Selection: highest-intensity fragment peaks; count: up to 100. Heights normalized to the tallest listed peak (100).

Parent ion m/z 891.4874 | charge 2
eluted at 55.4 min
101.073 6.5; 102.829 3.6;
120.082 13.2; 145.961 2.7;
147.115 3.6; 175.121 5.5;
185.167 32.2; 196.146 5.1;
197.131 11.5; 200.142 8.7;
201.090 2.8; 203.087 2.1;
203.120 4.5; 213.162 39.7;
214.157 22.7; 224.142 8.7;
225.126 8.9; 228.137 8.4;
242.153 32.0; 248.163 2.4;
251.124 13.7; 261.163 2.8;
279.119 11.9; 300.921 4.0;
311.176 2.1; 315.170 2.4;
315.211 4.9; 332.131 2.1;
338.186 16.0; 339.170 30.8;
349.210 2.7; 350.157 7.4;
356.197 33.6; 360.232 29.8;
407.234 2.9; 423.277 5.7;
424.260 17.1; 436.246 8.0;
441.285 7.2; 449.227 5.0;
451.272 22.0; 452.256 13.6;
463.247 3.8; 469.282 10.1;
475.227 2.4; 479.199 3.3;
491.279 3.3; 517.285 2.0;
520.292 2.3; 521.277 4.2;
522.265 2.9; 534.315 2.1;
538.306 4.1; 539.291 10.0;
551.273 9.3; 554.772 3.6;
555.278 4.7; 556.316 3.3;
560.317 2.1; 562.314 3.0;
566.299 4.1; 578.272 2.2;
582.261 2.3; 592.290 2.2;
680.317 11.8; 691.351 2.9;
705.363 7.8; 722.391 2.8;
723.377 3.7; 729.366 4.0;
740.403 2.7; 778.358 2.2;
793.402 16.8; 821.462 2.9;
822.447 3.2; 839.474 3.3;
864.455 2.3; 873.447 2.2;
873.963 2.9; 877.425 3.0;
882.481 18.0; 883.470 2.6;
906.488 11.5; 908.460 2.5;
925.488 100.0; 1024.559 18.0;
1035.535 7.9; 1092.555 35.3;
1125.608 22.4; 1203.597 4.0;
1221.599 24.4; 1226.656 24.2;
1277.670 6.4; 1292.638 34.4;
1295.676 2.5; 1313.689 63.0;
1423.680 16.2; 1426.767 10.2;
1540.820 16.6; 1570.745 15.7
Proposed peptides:
1) QLNISTTVPVYDIYR [0.99]
Precursor error: +13.6 ppm; Matched intensity: 53%; Cleavages seen: 12 of 14; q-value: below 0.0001; Measured neutral mass: 1780.960 Da; Residues whose order the peaks leave open: Q1-L2, P9-V10
Assigned peaks:
175.121 y1
338.186 y2
451.272 y3
566.299 y4
729.366 y5
925.488 y7
463.247 y7++
1024.559 y8
1125.608 y9
1226.656 y10
1313.689 y11
1426.767 y12
1540.820 y13
242.153 b2
356.197 b3
469.282 b4
556.316 b5
908.460 y7-NH3
1295.676 y11-H2O
224.142 b2-H2O
225.126 b2-NH3
339.170 b3-NH3
452.256 b4-NH3
538.306 b5-H2O
539.291 b5-NH3
740.403 b7-H2O
839.474 b8-H2O
101.073 a1
214.157 a2
441.285 a4
882.481 parent-H2O++
197.131 internal-VP
200.142 internal-LN-CO
228.137 internal-LN
315.170 internal-NIS
475.227 internal-PVYD
Probably mixed in: VIFMAEGEILEDSTTK (2+), giving y1 147.115, b2 213.162, y2 248.163, y3 349.210, b3 360.232, y4 436.246, y5 551.273, b5 562.314, y6 680.317, b6 691.351, y7 793.402, b8 877.425, y8 906.488, y9 1035.535, y10 1092.555, y11 1221.599, y12 1292.638, y13 1423.680, y14 1570.745

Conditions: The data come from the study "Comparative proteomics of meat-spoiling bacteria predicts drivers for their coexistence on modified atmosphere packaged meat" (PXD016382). Recorded for this sample: material: bacterial cells; medium: meat simulation medium; time: exponential growth phase. Enzyme used for proteolysis: trypsin. Note that the data were acquired on Q Exactive HF-X with HCD fragmentation.